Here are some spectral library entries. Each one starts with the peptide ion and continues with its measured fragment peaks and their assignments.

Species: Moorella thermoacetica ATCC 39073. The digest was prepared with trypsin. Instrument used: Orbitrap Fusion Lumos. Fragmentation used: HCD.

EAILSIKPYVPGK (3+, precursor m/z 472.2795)
120.081=9
129.103=78 "y1-H2O"
130.087=9 "y1-NH3"
136.076=7 "imm Y"
141.066=16
143.082=6
143.118=5
147.113=20 "y1"
155.082=17
157.133=6
159.077=24
173.092=17 "a2"
173.129=20
175.119=22
178.249=10
183.076=11 "b2-H2O"
187.071=35
199.108=9
199.181=16
201.087=15 "b2"
201.123=15
204.135=13 "y2"
213.088=5
226.118=6
227.103=9
227.175=7
242.150=7
242.185=7
244.166=13
248.160=9
258.108=23
261.124=9
268.165=10
271.177=5
272.125=8
272.173=4
283.176=7 "y3-H2O"
284.124=26
288.203=10
296.160=7 "b3-H2O"
296.198=6
301.152=6
301.187=100 "y3"
310.141=5
320.647=6
328.151=7
329.149=6
330.148=4
330.691=5 "y6++"
341.145=9
347.229=6
358.135=6
360.195=11 "internal PYV"
366.181=7
369.214=5
386.219=5
394.173=13
394.738=16 "y7++"
397.208=8
400.260=6 "y4"
401.288=12
402.219=8
411.224=34
412.190=7
420.210=12
420.708=28
421.204=8
441.221=5
441.718=23
442.212=16
450.227=19
450.724=99
475.218=8
488.289=13 "internal KPYV"
494.299=4
494.795=22 "y9++"
497.273=6
514.371=27
515.375=37
525.267=14
551.339=21 "y10++"
558.272=6
568.306=6
574.288=4
595.346=18
596.306=5
613.441=17
614.443=43
660.372=48 "y6"
684.482=11
685.480=34
688.404=9
706.384=5
724.385=19
755.516=11
756.518=49
788.467=14 "y7"
801.487=11
821.443=27
988.580=5 "y9"
Certainty: confident, 99%

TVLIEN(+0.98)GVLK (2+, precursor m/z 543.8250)
110.072=12
120.081=7
127.087=12
129.103=13 "y1-H2O"
130.087=8 "y1-NH3"
131.118=4
136.076=18
143.118=13
147.113=15 "y1"
157.097=10
157.134=7
159.092=7
171.113=11
173.093=5
173.129=100 "a2"
175.091=10
175.119=11
178.247=16
183.150=8
185.092=7
185.129=4
185.165=7
187.071=4
187.144=6
197.128=5
199.181=16
201.088=4
201.124=47 "b2"
204.135=5
211.144=5
215.139=21
222.095=13
227.175=8
229.119=4
229.156=5
239.176=5
243.134=61
255.152=6
260.198=8 "y2"
261.155=7
267.117=55
269.114=6
272.177=19
284.197=20
293.190=10
295.112=15
298.177=4
300.155=13
301.224=11
311.198=7
314.208=10 "b3"
316.128=7
317.132=10
328.151=7
356.218=11 "internal LIE"
362.205=15
366.148=15
367.236=7
385.248=12
395.235=5
413.242=52
416.288=14 "y4"
417.230=7
481.303=4
484.238=7
493.244=12
498.333=16
514.253=5
526.325=7
531.313=14 "y5"
585.373=38
597.323=10
599.339=4
606.329=13
607.331=15
627.332=7
642.344=6 "y6-H2O"
659.375=4
660.358=36 "y6"
674.320=8
696.395=5
715.390=4
719.413=8
720.418=14
755.472=6
773.443=36 "y7"
787.407=33
790.453=20
791.452=40
844.487=6
859.495=7
866.506=8
873.427=12
884.520=26
886.525=86 "y8"
900.494=6
954.516=14
974.478=15
976.434=9
1089.520=7
Certainty: confident, 99%

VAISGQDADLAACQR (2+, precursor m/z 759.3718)
110.072=4
127.498=2
137.168=3
143.118=21 "a2"
145.061=3 "internal SG"
157.134=8 "internal AI-CO"
158.092=2 "y1-NH3"
162.088=2
171.113=35 "b2"
173.129=5 "internal IS-CO"
175.119=11 "y1"
178.238=3
178.258=2
183.113=2 "internal IS-H2O"
185.129=5 "internal AI"
186.087=4 "internal GQ"
201.124=11 "internal IS"
213.123=2
226.119=2
239.176=6
240.134=2 "internal ISG-H2O"
244.093=3 "internal QD"
244.130=2
254.150=2 "internal AIS-H2O"
258.145=2 "internal ISG"
272.160=5 "internal AIS"
273.120=6 "internal SGQ"
275.171=2
284.088=2
284.198=8 "b3"
286.151=3 "y2-NH3"
297.156=4
300.155=3 "internal ADL"
301.114=3 "internal GQD"
302.099=2 "internal DAD"
303.178=5 "y2"
315.166=5
344.159=2
353.219=2 "b4-H2O"
359.120=2
371.120=2
371.232=4 "b4"
386.202=2 "internal ISGQ"
388.146=7 "internal SGQD"
389.160=3 "y3-NH3"
406.187=12 "y3"
412.148=2
426.200=2
430.158=5 "internal QDAD"
441.177=2
443.227=2
459.184=3
460.199=2 "y4-NH3"
477.224=21 "y4"
486.220=2
487.182=2
501.231=2
531.234=3 "y5-NH3"
536.747=3 "y10-H2O++"
543.242=2
548.262=29 "y5"
556.204=3
574.206=3
661.346=47 "y6"
669.285=2
687.300=3
753.372=3
776.372=29 "y7"
811.384=3
847.409=44 "y8"
857.405=2 "b9"
903.922=3
944.427=2 "y9-H2O"
945.408=2 "y9-NH3"
946.942=2
947.446=4
947.935=2
962.437=53 "y9"
1039.972=3
1040.489=5
1057.580=3
1072.479=3 "y10-H2O"
1073.471=8 "y10-NH3"
1085.567=2
1090.498=15 "y10"
1097.501=3
1097.989=2
1130.489=5 "y11-NH3"
1132.540=2
1147.517=53 "y11"
1190.531=3
1200.557=2
1216.537=8 "y12-H2O"
1217.522=8 "y12-NH3"
1233.546=3
1234.030=2
1234.549=100 "y12"
1347.631=12 "y13"
1348.617=3
1418.670=3 "y14"
Certainty: confident, 99%